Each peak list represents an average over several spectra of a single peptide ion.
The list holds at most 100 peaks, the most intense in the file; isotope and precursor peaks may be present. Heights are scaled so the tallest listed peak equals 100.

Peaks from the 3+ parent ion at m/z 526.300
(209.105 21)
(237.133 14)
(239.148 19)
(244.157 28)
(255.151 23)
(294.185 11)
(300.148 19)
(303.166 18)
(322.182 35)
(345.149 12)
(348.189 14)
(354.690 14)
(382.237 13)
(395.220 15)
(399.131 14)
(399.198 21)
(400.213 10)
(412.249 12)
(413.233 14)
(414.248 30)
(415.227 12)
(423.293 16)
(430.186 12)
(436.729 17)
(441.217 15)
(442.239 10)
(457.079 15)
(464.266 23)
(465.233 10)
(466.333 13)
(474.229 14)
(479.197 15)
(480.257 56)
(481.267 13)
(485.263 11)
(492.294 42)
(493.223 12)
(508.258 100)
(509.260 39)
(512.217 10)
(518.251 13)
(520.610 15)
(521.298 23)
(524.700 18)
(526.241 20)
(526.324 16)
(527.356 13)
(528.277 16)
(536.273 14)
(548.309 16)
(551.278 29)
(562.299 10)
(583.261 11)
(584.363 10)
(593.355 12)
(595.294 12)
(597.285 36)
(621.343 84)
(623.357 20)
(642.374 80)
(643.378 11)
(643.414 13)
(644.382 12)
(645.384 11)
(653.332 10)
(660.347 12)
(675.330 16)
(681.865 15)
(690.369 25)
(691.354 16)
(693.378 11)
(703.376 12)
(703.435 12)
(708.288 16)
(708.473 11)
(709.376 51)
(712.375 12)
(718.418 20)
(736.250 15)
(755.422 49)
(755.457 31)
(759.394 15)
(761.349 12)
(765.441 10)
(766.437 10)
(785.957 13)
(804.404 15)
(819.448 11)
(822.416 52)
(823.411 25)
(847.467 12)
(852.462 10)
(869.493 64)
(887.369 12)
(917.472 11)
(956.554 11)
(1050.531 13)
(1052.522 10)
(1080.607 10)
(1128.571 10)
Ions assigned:
244.157: y(2)
642.374: y(6)
755.457: y(7)
869.493: y(8)
956.554: y(9)
209.105: b(2)
322.182: b(3)
508.258: b(4)
621.343: b(5)
354.690: b(6)^2
822.416: b(7)
1050.531: b(9)
852.462: y(8)-NH3
690.369: b(6)-H2O
804.404: b(7)-H2O
917.472: b(8)-H2O
294.185: a(3)
593.355: a(5)
520.610: precursor-NH3^3
300.148: internal-DLA
413.233: internal-LDLA
430.186: internal-SNLD
509.260: b(4) iso1
643.378: y(6) iso1
823.411: b(7) iso1
Possible peptides:
1) HALWLSNLDLAVPK - confident
PTMs: none
Elemental formula: C74H117N19O19
Theoretical neutral mass: 1575.8773 Da
Share of listed intensity explained: 38%
Cleavages seen: 9 of 13
Order not fixed by the main ion series: H1-A2, L10-V12, P13-K14

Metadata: Source organism: Zea mays. The spectra were recorded with CID fragmentation.